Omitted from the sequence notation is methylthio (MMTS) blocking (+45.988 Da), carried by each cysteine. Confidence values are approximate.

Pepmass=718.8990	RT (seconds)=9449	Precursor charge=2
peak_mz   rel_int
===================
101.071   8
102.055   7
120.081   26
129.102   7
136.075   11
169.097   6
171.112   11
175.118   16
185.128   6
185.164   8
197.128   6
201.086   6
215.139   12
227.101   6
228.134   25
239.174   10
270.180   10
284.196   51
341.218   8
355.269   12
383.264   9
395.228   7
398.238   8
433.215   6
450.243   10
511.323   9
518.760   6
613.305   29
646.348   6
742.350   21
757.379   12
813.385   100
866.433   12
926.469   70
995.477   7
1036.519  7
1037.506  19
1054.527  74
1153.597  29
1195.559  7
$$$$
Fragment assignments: y6 at 813.385, y8 at 1054.527, y7 at 926.469, b3 at 284.196, y4 at 613.305, y9 at 1153.597, imm(F) at 120.081, internal-VQ at 228.134, y5 at 742.350, y8-NH3 at 1037.506, y1 at 175.118, a4 at 355.269, imm(Y) at 136.075, b2 at 171.112, y3 at 450.243, internal-GIV at 270.180, b4 at 383.264, b5 at 511.323, internal-GIVQ at 398.238, internal-IVQ at 341.218, imm(Q) at 101.071, imm(E) at 102.055, y8-H2O at 1036.519, internal-AE at 201.086, y8-H2O^2 at 518.760, internal-IA at 185.128, y3-NH3 at 433.215
Call: LGIVQIAEYFQR
Estimated confidence: confident
Lower-ranked matches: nothing close
PTMs: none
Chemical formula: C67H105N17O18
Mass error: +0.8 ppm
Intensity explained: 85%
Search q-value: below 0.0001
Species: Saccharomyces cerevisiae
Neutral mass: 1435.783 Da
Stretches of unproven order: L1-G2, F10-Q11

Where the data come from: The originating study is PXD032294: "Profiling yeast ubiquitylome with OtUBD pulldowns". Sample source (organism): Saccharomyces cerevisiae. The sample: material: whole cell lysate, affinity pulldown eluate; medium: YPD; time: mid-exponential phase. Digestion of the proteins employed trypsin. Spectra were acquired on Q Exactive.